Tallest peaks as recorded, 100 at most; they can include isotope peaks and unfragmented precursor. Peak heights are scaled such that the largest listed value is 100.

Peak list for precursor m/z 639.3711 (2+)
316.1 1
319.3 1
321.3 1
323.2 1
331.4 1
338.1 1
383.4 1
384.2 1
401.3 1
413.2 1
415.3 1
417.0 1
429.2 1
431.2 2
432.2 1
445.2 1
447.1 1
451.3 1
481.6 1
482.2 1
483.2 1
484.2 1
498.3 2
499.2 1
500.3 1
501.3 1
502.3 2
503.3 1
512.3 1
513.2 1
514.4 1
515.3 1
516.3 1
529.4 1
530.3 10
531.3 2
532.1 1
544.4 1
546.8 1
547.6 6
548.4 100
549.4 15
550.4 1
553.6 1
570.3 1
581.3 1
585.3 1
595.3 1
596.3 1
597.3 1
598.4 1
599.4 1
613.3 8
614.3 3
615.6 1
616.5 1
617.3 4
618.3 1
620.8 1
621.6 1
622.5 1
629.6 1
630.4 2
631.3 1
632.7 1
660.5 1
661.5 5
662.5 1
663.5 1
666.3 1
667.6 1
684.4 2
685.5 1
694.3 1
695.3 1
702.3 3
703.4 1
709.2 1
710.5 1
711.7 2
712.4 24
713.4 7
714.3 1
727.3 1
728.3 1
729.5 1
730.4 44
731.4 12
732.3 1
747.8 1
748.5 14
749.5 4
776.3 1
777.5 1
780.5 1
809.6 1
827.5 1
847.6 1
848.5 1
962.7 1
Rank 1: TDVDVSLPK[TMTpro] - 0.99
Chemical formula: C50[13C]7H97N11[15N]2O19; Calculated monoisotopic mass: 1276.7199 Da; Precursor mass error: +6.0 ppm; Explained intensity: 79%; Bonds covered: 4 of 8; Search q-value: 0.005; Protein match: Neuroblast differentiation-associated protein AHNAK (AHNAK, Q09666); Position in protein: 1595-1603; Protein's organism: Homo sapiens; Order taken from the database: T1-D4, P8-K9
Peak assignments:
431.2 → b4
432.2 → b4 13C
502.3 → a5
530.3 → b5
531.3 → b5 13C
548.4 → y2
549.4 → y2 13C
617.3 → b6
618.3 → b6 13C
630.4 → precursor-H2O++
661.5 → y3
662.5 → y3 13C
702.3 → a7
712.4 → b7-H2O
730.4 → b7
731.4 → b7 13C
748.5 → y4
749.5 → y4 13C

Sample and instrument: The sample was prepared from Homo sapiens. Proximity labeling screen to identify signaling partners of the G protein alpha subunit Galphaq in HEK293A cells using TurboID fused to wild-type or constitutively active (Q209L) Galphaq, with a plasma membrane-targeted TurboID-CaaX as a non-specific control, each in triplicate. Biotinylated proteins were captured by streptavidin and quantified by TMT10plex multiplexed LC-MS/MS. Recorded for this sample: strain: HEK293A; material: cells; extract: streptavidin pulldown of biotinylated proteins; multiplexed conditions: Galphaq(Q209L)-TurboID, Galphaq(wild type)-TurboID, TurboID-CaaX control. Digestion protease: trypsin. These are CID spectra acquired on Orbitrap Fusion. Low-resolution MS/MS; allow 0.5 m/z on fragment masses.